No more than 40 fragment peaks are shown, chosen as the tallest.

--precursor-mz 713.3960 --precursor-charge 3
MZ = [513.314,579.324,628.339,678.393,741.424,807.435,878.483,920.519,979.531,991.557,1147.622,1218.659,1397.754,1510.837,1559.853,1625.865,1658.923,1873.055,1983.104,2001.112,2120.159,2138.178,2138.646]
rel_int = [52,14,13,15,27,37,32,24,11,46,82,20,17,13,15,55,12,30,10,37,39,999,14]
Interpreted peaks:
  2138.178 prec
  1147.622 y(10)
  1625.865 b(14)
  513.314 y(4)
  991.557 b(8)
  2001.112 y(17)
  807.435 b(6)
  878.483 y(7)
  1873.055 y(16)
  741.424 y(6)
  920.519 b(7)
  1218.659 y(11)
  1397.754 b(12)
  1559.853 y(14)
  678.393 b(5)
  579.324 b(4)
  1510.837 b(13)
  628.339 y(5)
  1658.923 y(15)
  979.531 y(8)
  1983.104 y(17)-H2O
Sequences that fit:
1. HQK(+86.04)VVEIAPATHLDPQLR [85%]
Modified residues: hydroxyisobutyrylation on K3 | Chemical formula: C95H156N28O28 | Intensity explained: 97% | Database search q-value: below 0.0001 | Order not fixed by the main ion series: P9-A10, P15-R18

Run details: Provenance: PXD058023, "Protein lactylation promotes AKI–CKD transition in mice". Sample organism: Mus musculus. Experimental condition: material: kidney. The protease here was trypsin. Run on timsTOF Pro. Multiply charged fragments may be listed at their singly charged m/z, since the data were charge-deconvoluted.